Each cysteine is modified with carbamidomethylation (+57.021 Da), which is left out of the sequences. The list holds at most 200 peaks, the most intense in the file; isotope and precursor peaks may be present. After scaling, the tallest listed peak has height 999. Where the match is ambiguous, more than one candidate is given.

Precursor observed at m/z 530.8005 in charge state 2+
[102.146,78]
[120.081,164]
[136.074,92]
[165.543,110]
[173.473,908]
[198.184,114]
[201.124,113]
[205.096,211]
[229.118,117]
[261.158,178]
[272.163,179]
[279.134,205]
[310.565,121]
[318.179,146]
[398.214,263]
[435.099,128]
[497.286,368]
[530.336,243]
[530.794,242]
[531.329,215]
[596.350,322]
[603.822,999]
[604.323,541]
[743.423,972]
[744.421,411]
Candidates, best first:
  FGIFVVHNK (prob. 0.99)
Chemical formula: C52H77N13O11
Calculated mass: 1059.5866 Da
Precursor mass error: -0.1 ppm
Bonds covered: 6 of 8
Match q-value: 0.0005
Species: Schizosaccharomyces japonicus
Order taken from the database: F1-G2, N8-K9
Peaks accounted for:
mz,ion
120.081,immonium F
205.096,b2
261.158,y2
318.179,b3
398.214,y3
497.286,y4
596.350,y5
743.423,y6
744.421,y6 M+1

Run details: Organism of origin: Schizosaccharomyces japonicus. Digested with trypsin. Spectra from Orbitrap Fusion, fragmentation method HCD.